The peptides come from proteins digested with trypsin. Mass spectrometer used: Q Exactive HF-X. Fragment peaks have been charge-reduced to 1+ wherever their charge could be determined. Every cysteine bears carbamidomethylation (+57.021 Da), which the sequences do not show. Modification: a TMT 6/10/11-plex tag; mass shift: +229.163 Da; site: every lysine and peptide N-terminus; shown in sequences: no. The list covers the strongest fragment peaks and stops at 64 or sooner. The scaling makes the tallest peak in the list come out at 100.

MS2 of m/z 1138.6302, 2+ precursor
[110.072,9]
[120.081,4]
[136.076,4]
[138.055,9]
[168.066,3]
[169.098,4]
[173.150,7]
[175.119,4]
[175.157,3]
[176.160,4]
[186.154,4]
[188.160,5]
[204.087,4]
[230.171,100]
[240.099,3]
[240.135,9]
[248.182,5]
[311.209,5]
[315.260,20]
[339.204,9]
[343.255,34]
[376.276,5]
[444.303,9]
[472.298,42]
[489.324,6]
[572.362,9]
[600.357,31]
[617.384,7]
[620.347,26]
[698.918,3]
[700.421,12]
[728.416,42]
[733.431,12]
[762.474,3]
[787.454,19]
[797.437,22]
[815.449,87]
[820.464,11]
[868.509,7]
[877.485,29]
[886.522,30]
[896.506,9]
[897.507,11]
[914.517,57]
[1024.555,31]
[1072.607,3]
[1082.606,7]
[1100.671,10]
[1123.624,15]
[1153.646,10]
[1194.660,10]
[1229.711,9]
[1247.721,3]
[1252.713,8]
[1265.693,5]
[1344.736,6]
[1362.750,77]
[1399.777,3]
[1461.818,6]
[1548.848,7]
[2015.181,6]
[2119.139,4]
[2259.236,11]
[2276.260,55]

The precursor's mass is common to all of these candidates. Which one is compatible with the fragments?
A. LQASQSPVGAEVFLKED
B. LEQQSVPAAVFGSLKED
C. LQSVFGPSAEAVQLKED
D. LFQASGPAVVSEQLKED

Candidate B. Ion types: b and y; matched: 3 for A, 21 for B, 3 for C and 3 for D.

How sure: firm
Fragment ions:
120.081  imm. F
169.098  internal PA
230.171  tag ion
240.135  internal PAA
315.260  a1
339.204  internal VPAA
343.255  b1
444.303  a2
472.298  b2
572.362  a3
600.357  b3
620.347  y3
700.421  a4
728.416  b4
733.431  y4
787.454  a5
797.437  b5-H2O
815.449  b5
820.464  y5
877.485  y6
886.522  a6
896.506  b6-H2O
914.517  b6
1024.555  y7
1082.606  b8
1123.624  y8
1153.646  b9
1194.660  y9
1252.713  b10
1265.693  y10
1344.736  y11-H2O
1362.750  y11
1399.777  b11
1461.818  y12
1548.848  y13
2276.260  precursor